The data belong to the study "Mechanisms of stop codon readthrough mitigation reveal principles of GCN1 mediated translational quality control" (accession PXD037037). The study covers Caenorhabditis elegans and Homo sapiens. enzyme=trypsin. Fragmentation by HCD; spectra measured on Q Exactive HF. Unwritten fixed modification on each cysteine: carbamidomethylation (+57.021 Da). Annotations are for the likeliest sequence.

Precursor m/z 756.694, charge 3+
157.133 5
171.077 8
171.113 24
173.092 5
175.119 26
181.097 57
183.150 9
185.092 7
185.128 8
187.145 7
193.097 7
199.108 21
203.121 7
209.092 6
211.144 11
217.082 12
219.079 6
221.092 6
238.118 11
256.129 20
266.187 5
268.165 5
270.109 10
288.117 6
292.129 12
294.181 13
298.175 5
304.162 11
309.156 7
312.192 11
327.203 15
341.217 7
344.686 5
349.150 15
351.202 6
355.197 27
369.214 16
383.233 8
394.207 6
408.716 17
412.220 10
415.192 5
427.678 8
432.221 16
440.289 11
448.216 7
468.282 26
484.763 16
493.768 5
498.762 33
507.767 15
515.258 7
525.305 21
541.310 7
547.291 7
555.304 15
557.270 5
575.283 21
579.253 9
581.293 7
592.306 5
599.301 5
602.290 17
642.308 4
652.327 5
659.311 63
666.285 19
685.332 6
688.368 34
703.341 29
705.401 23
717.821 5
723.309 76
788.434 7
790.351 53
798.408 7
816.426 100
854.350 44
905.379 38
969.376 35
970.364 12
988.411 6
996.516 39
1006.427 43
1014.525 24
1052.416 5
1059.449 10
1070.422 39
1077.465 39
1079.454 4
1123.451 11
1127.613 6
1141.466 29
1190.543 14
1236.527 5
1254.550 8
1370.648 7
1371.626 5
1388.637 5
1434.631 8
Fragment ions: b8 at 816.426; y6 at 723.309; y6-CH4SO at 659.311; internal-PT-H2O at 181.097; y7-CH4SO at 790.351; y7 at 854.350; y9-CH4SO at 1006.427; b10-H2O at 996.516; y9 at 1070.422; y10-CH4SO at 1077.465; y8-CH4SO at 905.379; y8 at 969.376; b7 at 688.368; y10 at 1141.466; internal-PSAV at 355.197; y1 at 175.119; b5 at 468.282; internal-AV at 171.113; b10 at 1014.525; b6 at 525.305; internal-PT at 199.108; internal-PSAVGY at 575.283; internal-PSA at 256.129; y5 at 666.285; y5-CH4SO at 602.290; y3 at 432.221; b4 at 369.214; internal-GYQ at 349.150; y11-CH4SO at 1190.543; internal-PTL-H2O at 294.181; internal-YQ at 292.129; internal-TD at 217.082; y10-H2O at 1123.451; internal-PSA-H2O at 238.118; internal-PTL at 312.192; y2 at 304.162; b2 at 211.144; a5 at 440.289; internal-ATD-H2O at 270.109; internal-PSAVG at 412.220; a2 at 183.150; y4 at 579.253; y11 at 1254.550; internal-LA at 185.128; y13-H2O at 1434.631; y7++ at 427.678; internal-GY-CO at 193.097; a8 at 788.434; internal-PS at 185.092; y4-CH4SO at 515.258; b8-H2O at 798.408; a4 at 341.217; internal-VGYQ at 448.216; internal-ATD at 288.117; b4-H2O at 351.202; b11 at 1127.613; internal-GY at 221.092; y13-H2O++ at 717.821; y9-H2O at 1052.416; y11-H2O at 1236.527; internal-PTLATD at 599.301; y3-NH3 at 415.192; b3 at 298.175; internal-AT at 173.092; internal-LA-CO at 157.133
What it could be:
- IPSAVGYQPTLATDMGSM[Oxidation]QER (confidence 99%)
Mods: oxidation on M18
Formula: C95H154N26O34S2
Calculated mass: 2267.0562 Da
Intensity explained: 79%
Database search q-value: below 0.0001
Protein: ATP synthase subunit beta, mitochondrial (atp-2, P46561)
Position in protein: 334-354
Species: Caenorhabditis elegans
Precursor neutral mass: 2267.060 Da
Stretches of unproven order: I1-P2, P9-T10